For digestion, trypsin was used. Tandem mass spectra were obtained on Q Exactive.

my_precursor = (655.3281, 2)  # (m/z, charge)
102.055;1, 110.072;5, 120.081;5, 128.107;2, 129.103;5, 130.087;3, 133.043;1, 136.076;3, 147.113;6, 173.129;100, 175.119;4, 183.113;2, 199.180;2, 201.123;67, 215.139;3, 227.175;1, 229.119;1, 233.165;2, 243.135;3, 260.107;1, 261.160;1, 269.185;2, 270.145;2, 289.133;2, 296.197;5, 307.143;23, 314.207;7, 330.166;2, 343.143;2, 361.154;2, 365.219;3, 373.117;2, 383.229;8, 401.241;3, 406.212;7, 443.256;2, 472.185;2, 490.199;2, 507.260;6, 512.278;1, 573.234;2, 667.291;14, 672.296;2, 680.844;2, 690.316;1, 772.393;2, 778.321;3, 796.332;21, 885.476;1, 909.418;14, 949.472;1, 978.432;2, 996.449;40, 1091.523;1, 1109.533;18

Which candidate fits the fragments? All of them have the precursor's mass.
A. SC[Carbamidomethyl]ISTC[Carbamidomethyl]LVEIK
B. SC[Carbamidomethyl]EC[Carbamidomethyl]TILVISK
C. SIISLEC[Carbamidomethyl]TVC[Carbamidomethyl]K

Result: C, SIISLEC[Carbamidomethyl]TVC[Carbamidomethyl]K. Series b and y, matched ions: 2 for A, 1 for B and 12 for C.

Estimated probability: 99%
Identified fragments: {"102.055": "immonium E", "129.103": "y1-H2O", "130.087": "y1-NH3", "133.043": "immonium C(cam)", "147.113": "y1", "173.129": "a2", "183.113": "b2-H2O", "199.180": "II-CO internal", "201.123": "b2", "215.139": "LE-CO internal", "227.175": "II internal", "243.135": "LE internal", "260.107": "VC[Carbamidomethyl] internal", "289.133": "y2-H2O", "296.197": "b3-H2O", "307.143": "y2", "314.207": "b3", "330.166": "SLE internal", "343.143": "C[Carbamidomethyl]TV-H2O internal", "361.154": "C[Carbamidomethyl]TV internal", "383.229": "b4-H2O", "401.241": "b4", "406.212": "y3", "490.199": "SLEC[Carbamidomethyl] internal", "507.260": "y4", "667.291": "y5", "778.321": "y6-H2O", "796.332": "y6", "909.418": "y7", "978.432": "y8-H2O", "996.449": "y8", "1091.523": "y9-H2O", "1109.533": "y9"}